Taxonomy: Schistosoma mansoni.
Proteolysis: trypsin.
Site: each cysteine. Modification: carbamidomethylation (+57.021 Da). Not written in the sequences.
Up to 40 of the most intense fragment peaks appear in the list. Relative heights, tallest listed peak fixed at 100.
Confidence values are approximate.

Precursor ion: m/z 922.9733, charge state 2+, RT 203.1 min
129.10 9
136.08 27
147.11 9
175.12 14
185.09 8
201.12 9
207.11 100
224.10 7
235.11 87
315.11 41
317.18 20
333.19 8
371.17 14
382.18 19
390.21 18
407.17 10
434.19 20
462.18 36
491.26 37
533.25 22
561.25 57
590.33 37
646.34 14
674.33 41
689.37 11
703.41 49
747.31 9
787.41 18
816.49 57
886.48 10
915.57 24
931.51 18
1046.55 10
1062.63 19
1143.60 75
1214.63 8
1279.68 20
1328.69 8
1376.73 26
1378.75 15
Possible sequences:
1. SFFSPGCFVIIVTGWK [almost certain]
Mods: only the fixed ones; Chemical formula: C90H129N19O21S; Calculated monoisotopic mass: 1843.9331 Da; Precursor mass error: -0.6 ppm; Bonds covered: 13 of 15; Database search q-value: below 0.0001; Measured neutral mass: 1843.932 Da; Order taken from the database: S1-F2, G6-C7
Ions assigned: 207.11 (a2+), 235.11 (b2+), 816.49 (y7+), 561.25 (internal PGCFV), 703.41 (y6+), 674.33 (internal PGCFVI), 315.11 (internal PGC), 491.26 (y4+), 590.33 (y5+), 462.18 (internal PGCF), 1376.73 (y12+), 915.57 (y8+), 1279.68 (y11+), 1062.63 (y9+), 382.18 (b3+), 390.21 (y3+), 407.17 (internal CFV), 147.11 (y1+), 201.12 (internal VT), 333.19 (y2+), 185.09 (internal SP)